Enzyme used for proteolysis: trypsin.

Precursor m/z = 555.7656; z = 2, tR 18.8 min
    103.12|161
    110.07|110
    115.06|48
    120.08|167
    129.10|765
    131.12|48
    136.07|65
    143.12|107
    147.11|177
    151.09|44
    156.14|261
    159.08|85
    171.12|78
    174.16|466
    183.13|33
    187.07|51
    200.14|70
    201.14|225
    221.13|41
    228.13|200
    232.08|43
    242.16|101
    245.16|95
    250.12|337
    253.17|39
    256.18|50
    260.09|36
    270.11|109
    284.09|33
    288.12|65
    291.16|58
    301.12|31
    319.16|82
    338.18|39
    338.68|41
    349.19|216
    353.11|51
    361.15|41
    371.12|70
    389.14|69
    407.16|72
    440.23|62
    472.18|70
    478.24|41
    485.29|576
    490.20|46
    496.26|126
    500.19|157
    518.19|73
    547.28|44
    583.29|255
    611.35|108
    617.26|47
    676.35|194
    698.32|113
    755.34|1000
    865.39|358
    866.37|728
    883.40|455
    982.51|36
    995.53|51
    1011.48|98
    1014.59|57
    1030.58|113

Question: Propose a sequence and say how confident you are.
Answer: GGIQGDSFVCK [confident, 99%]

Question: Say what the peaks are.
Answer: y7 = 755.34, y1-H2O = 129.10, y8-NH3 = 866.37, y8 = 883.40, y8-H2O = 865.39, y2 = 250.12, y5 = 583.29, y3 = 349.19, b3 = 228.13, immonium F = 120.08, y4 = 496.26, GDSF internal = 407.16, a3 = 200.14, b4-H2O = 338.18, GDS internal = 260.09, QGD internal = 301.12

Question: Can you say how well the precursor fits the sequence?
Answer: Since the calculated m/z is 555.7660, the error works out to -0.8 ppm.

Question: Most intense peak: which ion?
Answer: That peak, m/z 755.34, is y7: the last 7 residues (GDSFVCK), charge 1+.